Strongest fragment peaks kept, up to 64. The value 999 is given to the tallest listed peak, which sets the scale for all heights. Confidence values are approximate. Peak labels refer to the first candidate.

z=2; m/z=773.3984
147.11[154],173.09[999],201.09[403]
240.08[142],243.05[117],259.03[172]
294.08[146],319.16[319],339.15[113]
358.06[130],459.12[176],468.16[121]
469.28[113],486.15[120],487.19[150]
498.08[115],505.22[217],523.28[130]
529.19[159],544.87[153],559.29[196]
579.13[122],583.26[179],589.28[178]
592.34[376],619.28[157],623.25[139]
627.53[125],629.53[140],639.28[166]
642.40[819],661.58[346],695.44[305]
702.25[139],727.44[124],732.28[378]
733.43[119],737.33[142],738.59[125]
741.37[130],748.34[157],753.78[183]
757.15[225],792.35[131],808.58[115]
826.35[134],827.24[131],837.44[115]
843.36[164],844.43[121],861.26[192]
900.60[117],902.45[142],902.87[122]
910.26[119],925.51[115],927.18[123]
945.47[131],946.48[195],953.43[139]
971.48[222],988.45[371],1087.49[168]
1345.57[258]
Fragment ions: 147.11: y1 +K, 319.16: y3 +AT, 505.22: y4 +W, 619.28: y5 +N, 732.28: y6 +L, 988.45: y8 +QQ, 1087.49: y9 +V, 1345.57: y11 +EE, 201.09: b2 +TV, 459.12: b4 +EE, 487.19: y4-H2O, 843.36: y7-NH3, 173.09: a2, 733.43: y6 iso1
Top hit: TVEEVQQLNWATK
Certainty: firm, 99%
Alternatives: none close
Precursor error: -0.8 ppm
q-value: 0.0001
Observed mass: 1544.782 Da

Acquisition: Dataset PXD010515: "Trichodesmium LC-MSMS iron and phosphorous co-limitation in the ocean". Derived from Trichodesmium erythraeum IMS101. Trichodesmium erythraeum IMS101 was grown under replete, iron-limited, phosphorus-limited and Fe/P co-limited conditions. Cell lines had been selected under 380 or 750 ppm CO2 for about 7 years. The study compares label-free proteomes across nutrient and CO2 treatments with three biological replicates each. Experimental condition: strain: IMS101. Digested with trypsin. Data were collected on Orbitrap Fusion. Fragment tolerance: 0.5 m/z.